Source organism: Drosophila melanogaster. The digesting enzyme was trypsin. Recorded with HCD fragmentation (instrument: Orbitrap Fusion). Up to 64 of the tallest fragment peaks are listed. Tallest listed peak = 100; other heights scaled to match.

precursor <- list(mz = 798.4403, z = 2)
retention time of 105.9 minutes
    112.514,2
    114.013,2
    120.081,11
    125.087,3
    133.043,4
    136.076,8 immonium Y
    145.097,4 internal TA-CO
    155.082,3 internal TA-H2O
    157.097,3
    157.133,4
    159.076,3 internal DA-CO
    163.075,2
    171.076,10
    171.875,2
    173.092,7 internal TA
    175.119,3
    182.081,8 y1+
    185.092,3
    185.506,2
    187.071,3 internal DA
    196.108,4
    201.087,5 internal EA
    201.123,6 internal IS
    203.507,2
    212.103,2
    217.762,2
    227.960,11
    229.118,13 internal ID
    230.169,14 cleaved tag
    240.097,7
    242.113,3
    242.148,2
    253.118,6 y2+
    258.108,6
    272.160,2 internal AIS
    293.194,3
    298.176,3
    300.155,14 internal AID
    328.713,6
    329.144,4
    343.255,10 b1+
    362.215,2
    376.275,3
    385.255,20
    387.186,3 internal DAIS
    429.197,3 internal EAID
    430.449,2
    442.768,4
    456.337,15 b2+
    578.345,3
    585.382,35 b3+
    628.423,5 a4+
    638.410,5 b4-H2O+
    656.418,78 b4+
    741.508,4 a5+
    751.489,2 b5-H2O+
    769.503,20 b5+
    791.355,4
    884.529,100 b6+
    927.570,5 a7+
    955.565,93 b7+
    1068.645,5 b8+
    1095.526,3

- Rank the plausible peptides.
  [TMT6plex]-IIEAIDAISSTAY
Match confidence: very high
Other contenders: none

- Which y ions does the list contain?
  y1 and y2.

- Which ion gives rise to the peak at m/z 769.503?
  That peak, m/z 769.503, is b5+: the first 5 residues (IIEAI), charge 1+.